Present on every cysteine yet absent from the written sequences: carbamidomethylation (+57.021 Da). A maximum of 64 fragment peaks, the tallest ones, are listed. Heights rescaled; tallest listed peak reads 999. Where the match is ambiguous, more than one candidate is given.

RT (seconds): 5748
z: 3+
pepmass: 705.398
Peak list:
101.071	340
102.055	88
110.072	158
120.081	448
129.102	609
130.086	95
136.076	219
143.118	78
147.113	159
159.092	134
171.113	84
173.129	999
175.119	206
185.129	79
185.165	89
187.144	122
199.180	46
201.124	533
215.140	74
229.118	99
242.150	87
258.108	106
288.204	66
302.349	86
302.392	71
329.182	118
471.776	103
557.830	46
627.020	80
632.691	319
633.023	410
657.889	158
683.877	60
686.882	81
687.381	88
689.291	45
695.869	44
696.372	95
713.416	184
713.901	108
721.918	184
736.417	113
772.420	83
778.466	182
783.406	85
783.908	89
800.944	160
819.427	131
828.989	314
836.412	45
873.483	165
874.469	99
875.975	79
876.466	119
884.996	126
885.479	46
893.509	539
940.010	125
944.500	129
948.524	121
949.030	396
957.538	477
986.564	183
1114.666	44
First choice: SLQETIQSLKLTNQELLR - 0.99
Modifications: none
Elemental formula: C91H160N26O31
Calculated monoisotopic mass: 2113.1743 Da
Explained intensity: 54%
Bond coverage: 12 of 17
Species: Homo sapiens
Neutral mass: 2113.172 Da
Annotated peaks: 175.119 y1; 288.204 y2; 772.420 y6; 873.483 y7; 986.564 y8; 1114.666 y9; 557.830 y9++; 657.889 y11++; 721.918 y12++; 778.466 y13++; 828.989 y14++; 893.509 y15++; 957.538 y16++; 201.124 b2; 329.182 b3; 713.416 y12-NH3++; 884.996 y15-NH3++; 948.524 y16-H2O++; 949.030 y16-NH3++; 173.129 a2; 187.144 internal TI-CO; 215.140 internal TI; 242.150 internal LQ; 258.108 internal QE; 101.071 imm. Q; 102.055 imm. E

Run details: This one is from Homo sapiens. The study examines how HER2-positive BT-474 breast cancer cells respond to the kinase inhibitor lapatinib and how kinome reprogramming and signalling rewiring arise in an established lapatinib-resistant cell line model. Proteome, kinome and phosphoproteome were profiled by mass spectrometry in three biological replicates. Experimental condition: material: cultured breast cancer cells. Protease used: trypsin. Fragmentation by HCD.